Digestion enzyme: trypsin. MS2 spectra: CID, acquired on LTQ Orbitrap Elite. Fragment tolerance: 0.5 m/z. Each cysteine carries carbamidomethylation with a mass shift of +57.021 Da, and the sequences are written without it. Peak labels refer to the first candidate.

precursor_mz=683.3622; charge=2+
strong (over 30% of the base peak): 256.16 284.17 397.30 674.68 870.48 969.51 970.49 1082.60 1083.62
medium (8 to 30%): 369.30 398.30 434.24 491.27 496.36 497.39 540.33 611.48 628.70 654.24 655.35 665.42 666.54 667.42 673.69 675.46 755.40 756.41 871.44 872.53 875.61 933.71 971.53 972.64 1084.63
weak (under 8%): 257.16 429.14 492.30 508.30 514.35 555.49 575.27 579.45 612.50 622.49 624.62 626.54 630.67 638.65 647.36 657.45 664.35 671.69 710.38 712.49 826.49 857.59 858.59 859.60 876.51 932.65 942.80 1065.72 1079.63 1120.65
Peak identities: {"a2": 256.16, "b2": 284.17, "a3": 369.30, "b3": 397.30, "b3 M+1": 398.30, "y4": 434.24, "y5": 491.27, "y5 M+1": 492.30, "b4": 496.36, "b4 M+1": 497.39, "b5": 611.48, "b5 M+1": 612.50, "y6": 654.24, "y6 M+1": 655.35, "precursor-18^2": 674.68, "b6": 712.49, "y7": 755.40, "y7 M+1": 756.41, "b7-18": 857.59, "y8": 870.48, "y8 M+1": 871.44, "b7": 875.61, "b7 M+1": 876.51, "b8": 932.65, "y9": 969.51, "y9 M+1": 970.49, "y10": 1082.60, "y10 M+1": 1083.62, "b10": 1120.65}
Top hit: K[Acetyl]IIVDTYGGMAR
Confidence: 99%
Molecular formula: C60H100N16O18S
Precursor mass error: -1.7 ppm
Intensity explained: 68%
Backbone bonds with an ion: 8 of 11
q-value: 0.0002
Neutral mass: 1364.710 Da
Order not shown by the fragments: K1-I2, G9-M10, A11-R12